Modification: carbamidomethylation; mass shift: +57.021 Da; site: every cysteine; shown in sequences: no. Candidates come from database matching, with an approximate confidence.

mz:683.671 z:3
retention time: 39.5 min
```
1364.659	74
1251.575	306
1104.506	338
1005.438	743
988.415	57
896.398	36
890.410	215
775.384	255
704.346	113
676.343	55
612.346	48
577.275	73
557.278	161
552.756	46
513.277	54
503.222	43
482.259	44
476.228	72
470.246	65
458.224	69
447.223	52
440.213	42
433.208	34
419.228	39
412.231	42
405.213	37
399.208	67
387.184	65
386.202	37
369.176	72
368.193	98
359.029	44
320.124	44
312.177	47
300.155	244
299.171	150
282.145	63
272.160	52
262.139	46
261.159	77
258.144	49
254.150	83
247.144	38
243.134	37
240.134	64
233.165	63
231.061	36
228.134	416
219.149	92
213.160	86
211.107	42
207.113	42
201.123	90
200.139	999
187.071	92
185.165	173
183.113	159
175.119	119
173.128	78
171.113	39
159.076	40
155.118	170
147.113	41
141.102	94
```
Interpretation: NIASLGEIFVN[Deamidated]DAFSASHR
Estimated probability: 0.99
Mods: deamidation on N11; Calculated mass: 2047.9963 Da; Cleavages seen: 15 of 18; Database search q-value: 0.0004; Protein: Phosphoglycerate kinase (pgk, B5Y8I0); Taxon: Coprothermobacter proteolyticus; Residues whose order the peaks leave open: N1-I2, L5-E7
Marked peaks: 159.076 int. AS | 171.113 int. LG | 173.128 int. SL-CO | 175.119 y1 | 183.113 int. SL-H2O | 187.071 int. GE | 200.139 a2 | 201.123 int. SL | 211.107 b2-NH3 | 219.149 int. FV-CO | 228.134 b2 | 231.061 int. N[Deamidated]D | 233.165 int. IF-CO | 240.134 int. SLG-H2O | 243.134 int. EI | 247.144 int. FV | 254.150 int. IAS-H2O | 258.144 int. SLG | 261.159 int. IF | 272.160 int. IAS | 282.145 b3-NH3 | 299.171 b3 | 300.155 int. LGE | 312.177 y2 | 368.193 b4-H2O | 369.176 b4-NH3 | 386.202 b4 | 387.184 int. SLGE | 399.208 y3 | 447.223 int. GEIF | 470.246 y4 | 482.259 b5-NH3 | 503.222 y9 2+ | 552.756 y10 2+ | 557.278 y5 | 704.346 y6 | 775.384 y7 | 890.410 y8 | 988.415 y9-NH3 | 1005.438 y9 | 1104.506 y10 | 1251.575 y11 | 1364.659 y12

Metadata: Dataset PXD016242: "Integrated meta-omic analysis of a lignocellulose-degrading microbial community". Proteolysis: trypsin. Spectra were recorded on Q Exactive using HCD fragmentation.